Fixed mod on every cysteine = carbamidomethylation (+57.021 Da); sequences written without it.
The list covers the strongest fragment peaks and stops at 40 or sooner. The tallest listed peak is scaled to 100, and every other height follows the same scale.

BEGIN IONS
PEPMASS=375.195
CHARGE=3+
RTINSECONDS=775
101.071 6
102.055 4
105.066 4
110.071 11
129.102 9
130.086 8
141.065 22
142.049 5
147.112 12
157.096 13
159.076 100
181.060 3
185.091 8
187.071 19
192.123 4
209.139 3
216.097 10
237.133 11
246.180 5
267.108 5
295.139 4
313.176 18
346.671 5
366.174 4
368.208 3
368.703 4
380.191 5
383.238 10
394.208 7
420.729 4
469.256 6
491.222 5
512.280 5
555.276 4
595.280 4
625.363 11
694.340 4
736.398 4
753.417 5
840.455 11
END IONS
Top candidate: DAPSQLEHVK
Assignment confidence: almost certain, 99%
Close rivals: n/a
Calculated mass: 1122.5669 Da
Backbone bonds with an ion: 8 of 9
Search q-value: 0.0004
Measured neutral mass: 1122.563 Da
Termini: one end was not made by the enzyme
Residues whose order the peaks leave open: D1-A2
Annotation:
147.112	y_1
246.180	y_2
383.238	y_3
192.123	y_3(2+)
512.280	y_4
625.363	y_5
753.417	y_6
840.455	y_7
420.729	y_7(2+)
469.256	y_8(2+)
313.176	y_8(3+)
187.071	b_2
129.102	y_1-H2O
130.086	y_1-NH3
736.398	y_6-NH3
368.208	y_6-H2O(2+)
368.703	y_6-NH3(2+)
159.076	a_2
157.096	int PS-CO
185.091	int PS
209.139	int HV-CO
216.097	int SQ
237.133	int HV
267.108	int EH
366.174	int EHV
380.191	int LEH
555.276	int PSQLE
101.071	imm Q
102.055	imm E
110.071	imm H

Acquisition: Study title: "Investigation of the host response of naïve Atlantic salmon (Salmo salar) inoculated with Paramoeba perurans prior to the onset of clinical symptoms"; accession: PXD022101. The sample derives from Salmo salar. The proteins underwent trypsin digestion. Precursors were fragmented using HCD; instrument: Q Exactive.